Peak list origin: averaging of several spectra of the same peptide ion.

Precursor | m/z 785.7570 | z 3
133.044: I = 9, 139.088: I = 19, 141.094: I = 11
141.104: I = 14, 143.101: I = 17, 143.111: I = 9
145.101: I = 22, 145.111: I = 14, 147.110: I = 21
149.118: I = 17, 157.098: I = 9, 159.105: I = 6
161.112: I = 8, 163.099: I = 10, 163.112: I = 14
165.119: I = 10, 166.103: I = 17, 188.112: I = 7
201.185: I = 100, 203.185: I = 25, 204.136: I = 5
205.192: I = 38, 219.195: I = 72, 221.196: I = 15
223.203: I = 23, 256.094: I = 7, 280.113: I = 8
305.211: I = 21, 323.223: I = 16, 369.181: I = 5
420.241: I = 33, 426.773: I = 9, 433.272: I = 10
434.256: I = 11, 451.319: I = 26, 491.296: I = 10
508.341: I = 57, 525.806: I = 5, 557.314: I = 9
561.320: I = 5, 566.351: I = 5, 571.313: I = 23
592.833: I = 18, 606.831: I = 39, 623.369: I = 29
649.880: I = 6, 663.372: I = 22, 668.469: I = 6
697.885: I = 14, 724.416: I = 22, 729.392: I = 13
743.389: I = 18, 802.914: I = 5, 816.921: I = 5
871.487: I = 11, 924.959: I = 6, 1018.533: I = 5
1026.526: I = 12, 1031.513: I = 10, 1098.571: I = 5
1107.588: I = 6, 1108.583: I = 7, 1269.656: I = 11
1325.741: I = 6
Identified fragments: 451.319 = y1 | 508.341 = y2 | 420.241 = b1 | 426.773 = b2++ | 491.296 = b3++ | 571.313 = b4++ | 606.831 = b5++ | 1325.741 = b6 | 663.372 = b6++ | 743.389 = b7++ | 816.921 = b8++ | 133.044 = immonium C(cam) | 305.211 = tag ion
Sequence: [+304.2054]-DK[+304.2054]EC[+57.0215]ALC[+57.0215]FTNGK[+304.2054], 99%
Share of listed intensity explained: 27%
From protein: Ribosomal protein S12 methylthiotransferase accessory factor YcaO (ycaO, P75838)
Protein positions: 50-61
Stretches of unproven order: T9-N10

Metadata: The material is from Escherichia coli. The fragments were produced by HCD.